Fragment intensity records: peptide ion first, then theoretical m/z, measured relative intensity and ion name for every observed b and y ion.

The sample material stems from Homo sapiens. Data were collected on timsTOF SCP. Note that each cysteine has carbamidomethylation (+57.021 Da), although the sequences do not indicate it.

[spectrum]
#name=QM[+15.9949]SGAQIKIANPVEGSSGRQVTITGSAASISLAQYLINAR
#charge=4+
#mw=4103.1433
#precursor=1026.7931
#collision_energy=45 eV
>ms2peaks
  (360.199, 62) (y(3))
  (430.718, 90) (b(8)^2)
  (473.283, 67) (y(4))
  (491.192, 55) (b(5))
  (574.825, 69) (y(10)^2)
  (579.800, 79) (b(11)^2)
  (586.367, 91) (y(5))
  (732.334, 29) (b(7))
  (745.920, 26) (y(14)^2)
  (749.430, 55) (y(6))
  (860.429, 100) (b(8))
  (877.489, 81) (y(7))
  (948.526, 67) (y(8))
  (973.514, 45) (b(9))
  (1044.551, 49) (b(10))
  (1061.610, 14) (y(9))
  (1148.642, 38) (y(10))
  (1235.640, 24) (b(24)^2)

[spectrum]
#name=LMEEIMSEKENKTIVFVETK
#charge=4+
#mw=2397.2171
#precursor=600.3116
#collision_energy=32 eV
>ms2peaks
  (245.132, 4) (b(2))
  (248.160, 75) (y(2))
  (374.174, 21) (b(3))
  (377.203, 67) (y(3))
  (476.271, 20) (y(4))
  (503.217, 62) (b(4))
  (532.821, 35) (y(9)^2)
  (589.843, 26) (y(10)^2)
  (616.301, 8) (b(5))
  (623.340, 100) (y(5))
  (654.364, 16) (y(11)^2)
  (718.411, 33) (y(12)^2)
  (722.408, 100) (y(6))
  (782.373, 27) (b(13)^2)
  (826.449, 54) (y(14)^2)
  (835.492, 34) (y(7))
  (838.915, 14) (b(14)^2)
  (891.969, 42) (y(15)^2)
  (936.540, 21) (y(8))
  (948.511, 46) (y(16)^2)
  (1013.032, 14) (y(17)^2)
  (1064.635, 10) (y(9))
  (1077.554, 16) (y(18)^2)
  (1178.678, 4) (y(10))
  (1307.721, 15) (y(11))

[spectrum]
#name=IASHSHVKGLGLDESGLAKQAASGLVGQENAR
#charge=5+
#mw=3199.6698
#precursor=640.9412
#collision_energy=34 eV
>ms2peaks
  (246.156, 21) (y(2))
  (360.199, 29) (y(3))
  (387.199, 33) (y(7)^2)
  (409.219, 29) (b(4))
  (459.251, 17) (b(9)^2)
  (472.251, 13) (y(9)^2)
  (489.242, 60) (y(4))
  (496.251, 17) (b(5))
  (515.793, 48) (b(10)^2)
  (600.846, 37) (b(12)^2)
  (617.300, 19) (y(5))
  (633.310, 27) (b(6))
  (658.359, 48) (b(13)^2)
  (674.322, 100) (y(6))
  (722.881, 24) (b(14)^2)
  (732.379, 16) (b(7))
  (766.397, 30) (b(15)^2)
  (773.390, 42) (y(7))
  (794.908, 37) (b(16)^2)
  (835.453, 33) (y(17)^2)
  (851.450, 27) (b(17)^2)
  (860.474, 16) (b(8))
  (878.969, 33) (y(18)^2)
  (886.474, 14) (y(8))
  (886.968, 25) (b(18)^2)
  (917.495, 15) (b(9))
  (1030.579, 14) (b(10))